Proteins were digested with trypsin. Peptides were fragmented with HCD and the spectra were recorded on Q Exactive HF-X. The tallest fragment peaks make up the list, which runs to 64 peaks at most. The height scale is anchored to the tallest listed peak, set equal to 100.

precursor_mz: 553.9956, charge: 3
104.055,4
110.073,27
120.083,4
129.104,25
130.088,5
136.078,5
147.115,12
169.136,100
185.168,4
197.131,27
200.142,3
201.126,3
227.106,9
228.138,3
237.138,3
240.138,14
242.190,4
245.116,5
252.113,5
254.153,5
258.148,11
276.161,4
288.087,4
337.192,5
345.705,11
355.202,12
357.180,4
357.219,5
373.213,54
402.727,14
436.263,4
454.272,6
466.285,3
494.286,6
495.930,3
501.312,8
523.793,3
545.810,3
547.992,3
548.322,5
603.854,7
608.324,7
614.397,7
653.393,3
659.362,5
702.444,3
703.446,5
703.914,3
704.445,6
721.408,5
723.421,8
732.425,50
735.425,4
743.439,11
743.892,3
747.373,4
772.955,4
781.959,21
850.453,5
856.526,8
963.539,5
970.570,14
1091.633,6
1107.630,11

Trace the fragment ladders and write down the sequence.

Precursor: m/z 553.9956; charge: 3+; neutral mass: 1658.965 Da.

y series, reading in from the C-terminus, initial value water plus a proton (19.018):
y1 147.115: +128.097 = K
y2 276.161: +129.046 = E
y3 373.213: +97.052 = P
y4 501.312: +128.099 = K
y5 614.397: +113.085 = L/I
y6 743.439: +129.042 = E
y7 856.526: +113.087 = L/I
y8 970.570: +114.044 = N
y9 1107.630: +137.060 = H
End of the y ladder to MH+: 552.34 = residues not identified by this step

From the N-terminus, the b series, with one proton (1.007) as its origin:
b2 197.131: +196.124 = perhaps P + V (order unknown)
b3 254.153: +57.022 = G
b4 355.202: +101.049 = T
b5 454.272: +99.070 = V

Across the two ladders, b 454.272 to the complement of y 1107.630: 99.08 = V

Together the steps give [196.124]GTVVHNLELKPEK, with each open stretch written as its mass. L stands for leucine or isoleucine, which have the same mass.

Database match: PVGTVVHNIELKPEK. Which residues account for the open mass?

Gap 196.124 -> PV (196.121)
The whole peptide comes to 1658.936 Da, against 1658.965 measured.

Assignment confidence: confident, 99%
Matched peaks: 147.115 is y1, 276.161 is y2, 373.213 is y3, 501.312 is y4, 614.397 is y5, 743.439 is y6, 856.526 is y7, 970.570 is y8, 1107.630 is y9, 603.854 is y10++, 653.393 is y11++, 703.914 is y12++, 732.425 is y13++, 781.959 is y14++, 197.131 is b2, 254.153 is b3, 355.202 is b4, 454.272 is b5, 345.705 is b7++, 402.727 is b8++, 523.793 is b10++, 129.104 is y1-H2O, 130.088 is y1-NH3, 258.148 is y2-H2O, 545.810 is y9-NH3++, 723.421 is y13-H2O++, 772.955 is y14-H2O++, 337.192 is b4-H2O, 436.263 is b5-H2O, 169.136 is a2, 547.992 is parent-H2O+++, 548.322 is parent-NH3+++, 200.142 is internal NI-CO, 201.126 is internal TV, 227.106 is internal PE, 228.138 is internal NI, 237.138 is internal VH, 242.190 is internal LK, 252.113 is internal HN, 357.180 is internal NIE, 357.219 is internal VGTV, 110.073 is immonium H